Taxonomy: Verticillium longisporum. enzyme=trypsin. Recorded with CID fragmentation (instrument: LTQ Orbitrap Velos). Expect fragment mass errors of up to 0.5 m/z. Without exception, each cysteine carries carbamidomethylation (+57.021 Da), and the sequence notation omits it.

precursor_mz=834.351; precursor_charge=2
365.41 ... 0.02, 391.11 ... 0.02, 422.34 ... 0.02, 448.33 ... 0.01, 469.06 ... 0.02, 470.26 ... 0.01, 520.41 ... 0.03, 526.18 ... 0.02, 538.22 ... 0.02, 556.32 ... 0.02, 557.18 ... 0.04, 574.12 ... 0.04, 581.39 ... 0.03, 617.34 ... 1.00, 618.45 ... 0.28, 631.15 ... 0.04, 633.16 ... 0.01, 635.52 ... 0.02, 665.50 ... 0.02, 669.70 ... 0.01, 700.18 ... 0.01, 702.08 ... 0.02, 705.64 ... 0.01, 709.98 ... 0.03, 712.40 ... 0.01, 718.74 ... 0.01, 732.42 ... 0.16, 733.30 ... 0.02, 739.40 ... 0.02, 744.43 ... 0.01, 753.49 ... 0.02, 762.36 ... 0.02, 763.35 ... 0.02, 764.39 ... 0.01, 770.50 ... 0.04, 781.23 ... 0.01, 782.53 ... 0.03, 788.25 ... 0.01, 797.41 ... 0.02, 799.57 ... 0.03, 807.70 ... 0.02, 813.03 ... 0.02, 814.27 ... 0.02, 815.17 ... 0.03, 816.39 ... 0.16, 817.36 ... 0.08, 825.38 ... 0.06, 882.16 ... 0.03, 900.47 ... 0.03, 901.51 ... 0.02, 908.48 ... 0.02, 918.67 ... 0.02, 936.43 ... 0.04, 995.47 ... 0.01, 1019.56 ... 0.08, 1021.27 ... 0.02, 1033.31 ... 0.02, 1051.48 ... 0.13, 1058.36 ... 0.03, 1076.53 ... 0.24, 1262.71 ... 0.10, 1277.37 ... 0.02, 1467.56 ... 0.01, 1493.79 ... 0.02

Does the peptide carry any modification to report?
No, none.

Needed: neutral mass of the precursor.
1666.687 Da, the result of (m/z minus 1.00728) times 2.

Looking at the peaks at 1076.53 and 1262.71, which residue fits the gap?
Delta = 186.18; match: tryptophan (W) (residue mass 186.08).

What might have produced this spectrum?
SGSSSWGWTDPESER
Conf.: 99%

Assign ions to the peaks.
{"520.41": "y4", "617.34": "y5", "618.45": "y5 isotope", "709.98": "y12-H2O++", "732.42": "y6", "733.30": "y6 isotope", "762.36": "y13++", "816.39": "y7-NH3", "825.38": "precursor-H2O++", "936.43": "b9", "1019.56": "y8", "1051.48": "b10", "1076.53": "y9", "1262.71": "y10"}

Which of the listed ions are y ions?
y4, y5, y6, y8, y9, y10 and y13.

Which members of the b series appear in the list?
b9 and b10.